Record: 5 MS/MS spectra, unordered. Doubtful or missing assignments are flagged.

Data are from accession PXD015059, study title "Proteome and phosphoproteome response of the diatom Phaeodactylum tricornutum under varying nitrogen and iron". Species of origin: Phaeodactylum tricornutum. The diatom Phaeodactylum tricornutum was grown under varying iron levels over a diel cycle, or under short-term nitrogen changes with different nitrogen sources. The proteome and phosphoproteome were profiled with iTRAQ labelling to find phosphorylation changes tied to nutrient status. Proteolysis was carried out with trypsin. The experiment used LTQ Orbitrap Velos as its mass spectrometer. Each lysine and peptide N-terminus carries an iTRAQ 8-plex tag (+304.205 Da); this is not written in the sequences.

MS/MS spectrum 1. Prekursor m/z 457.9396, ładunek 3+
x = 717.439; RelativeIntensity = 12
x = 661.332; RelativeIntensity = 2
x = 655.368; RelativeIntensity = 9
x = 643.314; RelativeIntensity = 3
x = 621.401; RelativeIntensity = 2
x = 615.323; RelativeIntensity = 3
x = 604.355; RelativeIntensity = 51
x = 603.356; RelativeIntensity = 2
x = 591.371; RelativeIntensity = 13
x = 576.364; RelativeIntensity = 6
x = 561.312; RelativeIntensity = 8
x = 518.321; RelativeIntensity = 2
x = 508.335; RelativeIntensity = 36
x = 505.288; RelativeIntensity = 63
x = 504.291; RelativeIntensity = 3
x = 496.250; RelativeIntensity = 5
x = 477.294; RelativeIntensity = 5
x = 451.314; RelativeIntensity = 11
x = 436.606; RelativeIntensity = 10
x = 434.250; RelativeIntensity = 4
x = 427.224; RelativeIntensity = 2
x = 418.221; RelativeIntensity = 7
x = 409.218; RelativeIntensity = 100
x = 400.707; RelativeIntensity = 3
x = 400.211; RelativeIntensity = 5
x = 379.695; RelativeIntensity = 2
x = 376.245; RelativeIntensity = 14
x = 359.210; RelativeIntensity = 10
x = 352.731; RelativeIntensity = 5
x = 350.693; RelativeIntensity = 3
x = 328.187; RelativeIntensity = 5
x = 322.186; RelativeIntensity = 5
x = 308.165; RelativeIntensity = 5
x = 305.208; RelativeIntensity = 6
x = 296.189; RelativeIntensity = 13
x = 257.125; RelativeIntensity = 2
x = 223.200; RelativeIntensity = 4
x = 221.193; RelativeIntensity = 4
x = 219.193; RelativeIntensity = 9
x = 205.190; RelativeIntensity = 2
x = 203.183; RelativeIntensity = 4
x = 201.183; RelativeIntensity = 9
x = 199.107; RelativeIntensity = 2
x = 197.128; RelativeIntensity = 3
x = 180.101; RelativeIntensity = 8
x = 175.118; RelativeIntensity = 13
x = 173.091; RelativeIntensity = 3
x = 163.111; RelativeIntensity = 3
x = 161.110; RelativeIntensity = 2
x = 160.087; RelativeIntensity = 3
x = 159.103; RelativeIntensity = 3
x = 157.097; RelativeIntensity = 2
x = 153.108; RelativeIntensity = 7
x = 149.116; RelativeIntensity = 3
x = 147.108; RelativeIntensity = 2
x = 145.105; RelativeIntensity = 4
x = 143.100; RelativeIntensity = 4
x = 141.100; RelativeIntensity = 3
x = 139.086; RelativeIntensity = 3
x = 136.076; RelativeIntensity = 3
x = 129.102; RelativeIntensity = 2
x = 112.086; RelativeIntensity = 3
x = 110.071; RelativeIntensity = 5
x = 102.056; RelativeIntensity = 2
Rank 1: AEVLM[+15.9949]GK - 0.99
Modifications: oxidation on M5
Precursor mass error: -6.1 ppm
Intensity explained: 46%
Taxon: Phaeodactylum tricornutum
Order taken from the database: none
Labelled peaks: 451.314 -> y1 +K | 508.335 -> y2 +G | 655.368 -> y3 +M[+15.9949] | 328.187 -> y3 2+ | 376.245 -> b1 +A | 505.288 -> b2 +E | 604.355 -> b3 +V | 717.439 -> b4 +L | 591.371 -> y3-CH4SO | 296.189 -> y3-CH4SO 2+ | 477.294 -> a2 | 576.364 -> a3 | 436.606 -> parent-CH4SO 3+ | 305.208 -> whole tag

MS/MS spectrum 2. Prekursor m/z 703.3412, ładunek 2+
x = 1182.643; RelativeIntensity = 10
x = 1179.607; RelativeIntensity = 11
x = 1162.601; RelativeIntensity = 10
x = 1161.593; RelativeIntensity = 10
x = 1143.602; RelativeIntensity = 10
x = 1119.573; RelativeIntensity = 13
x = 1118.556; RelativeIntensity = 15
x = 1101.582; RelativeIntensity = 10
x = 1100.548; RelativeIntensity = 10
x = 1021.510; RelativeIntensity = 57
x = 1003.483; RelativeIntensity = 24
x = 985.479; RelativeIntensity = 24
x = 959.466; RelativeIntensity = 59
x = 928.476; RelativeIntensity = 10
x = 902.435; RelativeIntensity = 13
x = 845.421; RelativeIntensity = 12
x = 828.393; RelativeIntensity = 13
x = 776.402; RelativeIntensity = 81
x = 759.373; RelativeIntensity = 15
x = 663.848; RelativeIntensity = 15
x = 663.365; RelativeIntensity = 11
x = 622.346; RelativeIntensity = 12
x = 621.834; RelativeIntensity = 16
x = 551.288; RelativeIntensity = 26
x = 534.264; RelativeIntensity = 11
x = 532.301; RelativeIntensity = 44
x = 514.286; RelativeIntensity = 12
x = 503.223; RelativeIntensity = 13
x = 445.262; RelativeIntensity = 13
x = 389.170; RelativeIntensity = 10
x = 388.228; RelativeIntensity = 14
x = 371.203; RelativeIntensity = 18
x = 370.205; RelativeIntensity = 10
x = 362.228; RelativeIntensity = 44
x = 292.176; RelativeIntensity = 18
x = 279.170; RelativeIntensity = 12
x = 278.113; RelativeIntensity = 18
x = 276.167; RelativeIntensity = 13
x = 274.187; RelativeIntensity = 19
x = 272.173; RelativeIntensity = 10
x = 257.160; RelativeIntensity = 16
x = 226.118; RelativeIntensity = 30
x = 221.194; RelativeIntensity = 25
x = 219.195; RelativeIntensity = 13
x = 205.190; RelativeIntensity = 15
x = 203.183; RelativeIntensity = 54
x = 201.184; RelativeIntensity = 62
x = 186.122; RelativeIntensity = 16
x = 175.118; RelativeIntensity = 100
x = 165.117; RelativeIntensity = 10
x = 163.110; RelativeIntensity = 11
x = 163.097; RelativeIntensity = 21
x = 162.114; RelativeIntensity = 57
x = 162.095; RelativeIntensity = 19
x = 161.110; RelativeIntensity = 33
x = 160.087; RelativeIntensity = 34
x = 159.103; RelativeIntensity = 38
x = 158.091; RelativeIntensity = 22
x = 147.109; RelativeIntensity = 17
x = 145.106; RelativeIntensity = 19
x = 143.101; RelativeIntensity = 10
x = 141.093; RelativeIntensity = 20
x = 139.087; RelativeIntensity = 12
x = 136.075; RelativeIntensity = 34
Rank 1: GTS[+79.9663]PQYNVR - 0.90; alternatively GT[+79.9663]SPQYNVR - 0.05
The doubt is over which residue is modified.
Modifications: phosphorylation on S3
Precursor mass error: -1.9 ppm
Intensity explained: 33%
Taxon: Phaeodactylum tricornutum
Order taken from the database: T2-S3, P4-Q5
Labelled peaks (best match): 175.118 -> y1 +R | 274.187 -> y2 +V | 388.228 -> y3 +N | 551.288 -> y4 +Y | 776.402 -> y6 +PQ | 362.228 -> b1 +G | 158.091 -> y1-NH3 | 257.160 -> y2-NH3 | 371.203 -> y3-NH3 | 534.264 -> y4-NH3 | 759.373 -> y6-NH3 | 845.421 -> y7-H3PO4 | 445.262 -> b2-H2O | 532.301 -> b3-H3PO4 | 503.223 -> internal PQYN | 136.075 -> Y immonium

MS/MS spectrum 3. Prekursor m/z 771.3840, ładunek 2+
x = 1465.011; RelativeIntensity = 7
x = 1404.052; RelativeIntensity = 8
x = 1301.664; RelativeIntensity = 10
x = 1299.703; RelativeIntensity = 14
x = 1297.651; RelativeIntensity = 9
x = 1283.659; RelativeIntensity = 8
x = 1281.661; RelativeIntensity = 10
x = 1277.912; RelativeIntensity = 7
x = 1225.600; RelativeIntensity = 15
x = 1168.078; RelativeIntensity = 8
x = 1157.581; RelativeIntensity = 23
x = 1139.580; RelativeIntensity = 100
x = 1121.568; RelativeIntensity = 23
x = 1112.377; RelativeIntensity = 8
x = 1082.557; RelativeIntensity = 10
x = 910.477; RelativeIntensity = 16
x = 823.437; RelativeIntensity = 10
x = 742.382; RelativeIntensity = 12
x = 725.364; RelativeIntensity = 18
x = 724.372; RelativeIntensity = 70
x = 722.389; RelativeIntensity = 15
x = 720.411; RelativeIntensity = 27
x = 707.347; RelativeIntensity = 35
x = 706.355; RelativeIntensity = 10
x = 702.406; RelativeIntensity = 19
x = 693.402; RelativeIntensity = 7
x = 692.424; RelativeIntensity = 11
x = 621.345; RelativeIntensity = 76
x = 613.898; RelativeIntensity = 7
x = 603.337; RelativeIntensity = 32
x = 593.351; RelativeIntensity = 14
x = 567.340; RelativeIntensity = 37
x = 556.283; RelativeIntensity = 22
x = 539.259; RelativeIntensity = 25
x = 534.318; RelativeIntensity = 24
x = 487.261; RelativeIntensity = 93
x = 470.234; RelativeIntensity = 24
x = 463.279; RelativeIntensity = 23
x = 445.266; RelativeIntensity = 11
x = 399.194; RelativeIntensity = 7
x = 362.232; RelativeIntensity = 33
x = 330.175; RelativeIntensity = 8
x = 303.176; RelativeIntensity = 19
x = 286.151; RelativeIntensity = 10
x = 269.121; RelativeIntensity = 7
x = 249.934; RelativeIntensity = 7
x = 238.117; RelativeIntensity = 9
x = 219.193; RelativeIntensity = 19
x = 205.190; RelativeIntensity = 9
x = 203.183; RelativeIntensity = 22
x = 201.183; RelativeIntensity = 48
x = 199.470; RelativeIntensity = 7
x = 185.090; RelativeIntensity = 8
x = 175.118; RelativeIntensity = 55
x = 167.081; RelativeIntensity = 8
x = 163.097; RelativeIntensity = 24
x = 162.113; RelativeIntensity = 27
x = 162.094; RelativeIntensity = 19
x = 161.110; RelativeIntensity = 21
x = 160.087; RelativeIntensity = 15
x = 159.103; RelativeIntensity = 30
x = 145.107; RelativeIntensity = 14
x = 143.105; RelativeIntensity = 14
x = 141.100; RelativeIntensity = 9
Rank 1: GTASVPAS[+79.9663]PSQR - 0.99
Modifications: phosphorylation on S8
Precursor mass error: -1.2 ppm
Intensity explained: 47%
Taxon: Phaeodactylum tricornutum
Order taken from the database: P6-S8, P9-S10
Labelled peaks: 175.118 -> y1 +R | 303.176 -> y2 +Q | 487.261 -> y4 +PS | 362.232 -> b1 +G | 463.279 -> b2 +T | 534.318 -> b3 +A | 621.345 -> b4 +S | 720.411 -> b5 +V | 286.151 -> y2-NH3 | 470.234 -> y4-NH3 | 556.283 -> y5-H3PO4 | 724.372 -> y7-H3PO4 | 823.437 -> y8-H3PO4 | 910.477 -> y9-H3PO4 | 1082.557 -> y11-H3PO4 | 445.266 -> b2-H2O | 603.337 -> b4-H2O | 702.406 -> b5-H2O | 593.351 -> a4 | 692.424 -> a5 | 722.389 -> parent-H3PO4 2+ | 167.081 -> internal PS-H2O | 185.090 -> internal PS

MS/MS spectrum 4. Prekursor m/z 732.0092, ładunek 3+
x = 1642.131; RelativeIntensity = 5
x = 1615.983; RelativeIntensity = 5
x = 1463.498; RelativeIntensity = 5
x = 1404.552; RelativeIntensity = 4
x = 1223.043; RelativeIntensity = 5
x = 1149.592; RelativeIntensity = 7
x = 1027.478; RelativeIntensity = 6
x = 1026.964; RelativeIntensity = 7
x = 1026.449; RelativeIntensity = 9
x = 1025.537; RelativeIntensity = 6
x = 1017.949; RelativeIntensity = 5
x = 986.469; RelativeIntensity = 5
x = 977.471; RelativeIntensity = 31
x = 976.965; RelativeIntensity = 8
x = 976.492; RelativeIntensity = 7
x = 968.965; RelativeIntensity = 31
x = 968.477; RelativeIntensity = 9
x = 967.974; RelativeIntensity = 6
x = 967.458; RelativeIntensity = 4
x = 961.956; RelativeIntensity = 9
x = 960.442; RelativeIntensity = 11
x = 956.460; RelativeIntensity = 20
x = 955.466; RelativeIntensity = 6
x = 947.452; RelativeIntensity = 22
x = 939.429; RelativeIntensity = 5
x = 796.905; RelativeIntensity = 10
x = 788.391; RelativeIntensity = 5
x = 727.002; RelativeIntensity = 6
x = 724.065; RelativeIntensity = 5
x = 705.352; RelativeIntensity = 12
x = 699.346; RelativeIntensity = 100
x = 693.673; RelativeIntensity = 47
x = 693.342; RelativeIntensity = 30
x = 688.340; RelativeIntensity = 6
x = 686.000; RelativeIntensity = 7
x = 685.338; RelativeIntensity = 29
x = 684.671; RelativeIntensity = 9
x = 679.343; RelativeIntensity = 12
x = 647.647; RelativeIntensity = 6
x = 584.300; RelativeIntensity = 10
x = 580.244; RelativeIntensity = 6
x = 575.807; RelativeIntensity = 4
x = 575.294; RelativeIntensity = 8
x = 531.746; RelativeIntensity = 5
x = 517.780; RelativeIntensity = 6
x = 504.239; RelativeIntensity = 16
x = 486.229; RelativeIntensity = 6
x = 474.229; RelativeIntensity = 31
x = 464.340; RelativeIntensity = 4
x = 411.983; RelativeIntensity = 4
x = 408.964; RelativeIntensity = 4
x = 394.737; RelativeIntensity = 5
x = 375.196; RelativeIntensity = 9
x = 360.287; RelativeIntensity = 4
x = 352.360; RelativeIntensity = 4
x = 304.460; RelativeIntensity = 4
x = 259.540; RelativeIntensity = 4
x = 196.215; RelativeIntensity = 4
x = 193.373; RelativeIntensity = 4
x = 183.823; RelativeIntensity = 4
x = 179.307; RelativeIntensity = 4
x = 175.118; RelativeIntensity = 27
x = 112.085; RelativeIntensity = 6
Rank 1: AAGGARYT[+79.9663]DTRADEAER - 0.90
Modifications: phosphorylation on T8
Precursor mass error: -2.8 ppm
Intensity explained: 37%
Taxon: Phaeodactylum tricornutum
Order taken from the database: A1-R6, Y7-T8, T10-A12, A15-E16
Labelled peaks: 175.118 -> y1 +R | 375.196 -> y3 +AE | 504.239 -> y4 +E | 947.452 -> y8 | 474.229 -> y8 2+ | 531.746 -> y9 2+ +D | 394.737 -> b6 2+ | 788.391 -> b12 2+ | 486.229 -> y4-H2O | 517.780 -> b8-H3PO4 2+ | 1149.592 -> b9-H3PO4 | 575.294 -> b9-H3PO4 2+ | 796.905 -> b13-H3PO4 2+ | 699.346 -> parent-H3PO4 3+ | 112.085 -> R-NH3 immonium

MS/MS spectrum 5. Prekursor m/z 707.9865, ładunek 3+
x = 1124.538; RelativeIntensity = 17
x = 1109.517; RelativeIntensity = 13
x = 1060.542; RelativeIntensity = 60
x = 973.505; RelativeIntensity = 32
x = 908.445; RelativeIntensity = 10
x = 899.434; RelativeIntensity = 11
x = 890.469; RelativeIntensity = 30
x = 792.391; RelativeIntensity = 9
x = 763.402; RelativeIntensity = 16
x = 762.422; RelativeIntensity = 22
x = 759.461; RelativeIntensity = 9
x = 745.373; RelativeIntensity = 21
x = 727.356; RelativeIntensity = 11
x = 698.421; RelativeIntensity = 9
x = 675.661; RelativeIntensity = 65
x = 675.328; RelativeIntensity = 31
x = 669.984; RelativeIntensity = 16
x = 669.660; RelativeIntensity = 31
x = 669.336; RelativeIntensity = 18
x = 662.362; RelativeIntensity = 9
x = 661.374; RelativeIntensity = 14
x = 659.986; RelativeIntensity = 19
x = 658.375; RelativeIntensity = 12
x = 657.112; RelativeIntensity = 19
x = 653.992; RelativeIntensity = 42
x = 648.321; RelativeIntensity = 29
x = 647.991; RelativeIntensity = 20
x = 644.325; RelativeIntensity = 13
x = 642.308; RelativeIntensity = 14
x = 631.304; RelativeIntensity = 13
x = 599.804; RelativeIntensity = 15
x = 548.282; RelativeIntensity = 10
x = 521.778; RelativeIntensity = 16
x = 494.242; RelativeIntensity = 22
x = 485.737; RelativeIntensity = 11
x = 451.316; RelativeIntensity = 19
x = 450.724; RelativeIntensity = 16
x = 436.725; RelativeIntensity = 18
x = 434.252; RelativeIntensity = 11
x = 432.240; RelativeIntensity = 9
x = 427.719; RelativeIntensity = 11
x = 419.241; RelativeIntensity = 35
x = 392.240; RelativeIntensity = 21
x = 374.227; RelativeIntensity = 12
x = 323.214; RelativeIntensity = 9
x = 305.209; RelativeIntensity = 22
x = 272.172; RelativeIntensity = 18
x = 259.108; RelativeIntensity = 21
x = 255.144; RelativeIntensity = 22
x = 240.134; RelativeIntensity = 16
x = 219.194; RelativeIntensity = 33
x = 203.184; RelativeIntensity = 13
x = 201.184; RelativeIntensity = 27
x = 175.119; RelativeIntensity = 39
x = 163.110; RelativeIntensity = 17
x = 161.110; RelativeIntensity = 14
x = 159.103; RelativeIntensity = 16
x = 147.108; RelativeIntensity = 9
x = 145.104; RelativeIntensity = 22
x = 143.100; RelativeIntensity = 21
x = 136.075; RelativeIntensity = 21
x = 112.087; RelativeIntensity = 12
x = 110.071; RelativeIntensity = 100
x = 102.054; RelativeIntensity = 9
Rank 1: SS[+79.9663]SNTHSM[+15.9949]QTLEFPR - 0.35; alternatively SSSNT[+79.9663]HSM[+15.9949]QTLEFPR - 0.20; alternatively SSS[+79.9663]NTHSM[+15.9949]QTLEFPR - 0.20; alternatively S[+79.9663]SSNTHSM[+15.9949]QTLEFPR - 0.20
The doubt is over which residue is modified.
Taxon: Phaeodactylum tricornutum
Labelled peaks (best match): 175.119 -> y1 +R | 272.172 -> y2 +P | 419.241 -> y3 +F | 548.282 -> y4 +E | 661.374 -> y5 +L | 762.422 -> y6 +T | 890.469 -> y7 +Q | 1124.538 -> y9 +SM[+15.9949] | 631.304 -> y10 2+ +H | 392.240 -> b1 +S | 255.144 -> y2-NH3 | 973.505 -> y8-CH4SO | 1060.542 -> y9-CH4SO | 763.402 -> b5-H3PO4 | 450.724 -> b6-H3PO4 2+ | 494.242 -> b7-H3PO4 2+ | 675.328 -> parent-H3PO4 3+ | 102.054 -> E immonium | 110.071 -> H immonium | 112.087 -> R-NH3 immonium | 675.661 -> parent-H3PO4 3+ isotope